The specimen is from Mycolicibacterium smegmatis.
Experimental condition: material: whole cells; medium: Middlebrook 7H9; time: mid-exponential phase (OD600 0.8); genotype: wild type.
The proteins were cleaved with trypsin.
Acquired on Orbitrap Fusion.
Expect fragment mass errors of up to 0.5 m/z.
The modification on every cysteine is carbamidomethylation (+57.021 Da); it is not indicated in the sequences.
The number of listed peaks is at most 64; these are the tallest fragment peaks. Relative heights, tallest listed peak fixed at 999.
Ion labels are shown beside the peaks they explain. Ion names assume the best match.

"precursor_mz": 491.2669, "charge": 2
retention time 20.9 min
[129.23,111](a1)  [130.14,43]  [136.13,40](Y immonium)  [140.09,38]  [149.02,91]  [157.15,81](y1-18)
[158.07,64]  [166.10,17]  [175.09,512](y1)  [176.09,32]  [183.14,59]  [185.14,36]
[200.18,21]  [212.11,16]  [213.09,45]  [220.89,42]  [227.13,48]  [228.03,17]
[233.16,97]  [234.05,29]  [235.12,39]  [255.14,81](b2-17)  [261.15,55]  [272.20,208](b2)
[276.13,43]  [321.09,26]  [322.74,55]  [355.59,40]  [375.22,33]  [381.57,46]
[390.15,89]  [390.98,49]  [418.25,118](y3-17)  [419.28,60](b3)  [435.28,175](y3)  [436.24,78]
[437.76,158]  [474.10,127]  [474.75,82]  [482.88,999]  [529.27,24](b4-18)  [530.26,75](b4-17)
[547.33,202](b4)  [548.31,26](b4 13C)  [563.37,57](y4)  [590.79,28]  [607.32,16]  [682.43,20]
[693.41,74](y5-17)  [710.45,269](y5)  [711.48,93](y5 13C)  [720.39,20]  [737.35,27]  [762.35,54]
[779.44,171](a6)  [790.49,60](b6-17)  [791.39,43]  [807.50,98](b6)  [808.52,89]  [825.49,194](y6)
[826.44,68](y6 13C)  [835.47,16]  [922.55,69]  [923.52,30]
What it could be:
  RDFKPYR, 99%
Elemental formula: C45H68N14O11; Monoisotopic mass: 980.5192 Da; Precursor mass error: +0.0 ppm; Explained intensity: 48%; Bond coverage: 5 of 6; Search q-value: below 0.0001